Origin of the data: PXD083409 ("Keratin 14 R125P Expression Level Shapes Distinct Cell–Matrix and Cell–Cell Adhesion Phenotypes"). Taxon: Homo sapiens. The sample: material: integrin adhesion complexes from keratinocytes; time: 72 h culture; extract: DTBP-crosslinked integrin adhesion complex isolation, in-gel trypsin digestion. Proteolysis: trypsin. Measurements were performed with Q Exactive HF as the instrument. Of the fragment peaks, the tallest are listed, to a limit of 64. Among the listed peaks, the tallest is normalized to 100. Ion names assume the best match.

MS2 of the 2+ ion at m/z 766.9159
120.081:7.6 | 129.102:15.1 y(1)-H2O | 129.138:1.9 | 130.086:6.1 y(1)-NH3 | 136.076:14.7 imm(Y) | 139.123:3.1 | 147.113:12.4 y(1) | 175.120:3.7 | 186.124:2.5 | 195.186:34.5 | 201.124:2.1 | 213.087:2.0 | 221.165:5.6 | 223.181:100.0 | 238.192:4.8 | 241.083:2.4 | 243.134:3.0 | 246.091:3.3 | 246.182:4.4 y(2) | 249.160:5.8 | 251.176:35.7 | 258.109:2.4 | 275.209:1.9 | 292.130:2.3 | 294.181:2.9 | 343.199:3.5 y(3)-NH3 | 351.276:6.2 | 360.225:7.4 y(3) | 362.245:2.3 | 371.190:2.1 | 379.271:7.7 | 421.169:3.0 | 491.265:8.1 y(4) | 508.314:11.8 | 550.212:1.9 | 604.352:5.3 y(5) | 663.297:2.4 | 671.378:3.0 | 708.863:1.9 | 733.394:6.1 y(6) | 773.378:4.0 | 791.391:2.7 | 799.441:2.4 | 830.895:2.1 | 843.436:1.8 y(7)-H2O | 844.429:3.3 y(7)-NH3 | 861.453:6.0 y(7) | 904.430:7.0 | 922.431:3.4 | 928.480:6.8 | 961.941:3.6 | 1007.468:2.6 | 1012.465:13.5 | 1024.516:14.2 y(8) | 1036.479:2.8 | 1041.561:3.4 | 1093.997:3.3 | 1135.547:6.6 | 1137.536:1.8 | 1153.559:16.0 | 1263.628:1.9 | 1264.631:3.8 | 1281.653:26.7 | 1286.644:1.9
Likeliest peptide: [-17.0265]-QLRKYQELMNVK
Probability: 0.99
PTMs: cyclisation to pyroglutamate on the N-terminus | Elemental formula: C68H113N19O19S | Theoretical neutral mass: 1531.8181 Da | Intensity explained: 22% | Backbone bonds with an ion: 8 of 11 | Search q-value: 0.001 | Protein match: Keratin, type II cytoskeletal 80 (KRT80, Q6KB66) | Organism: Homo sapiens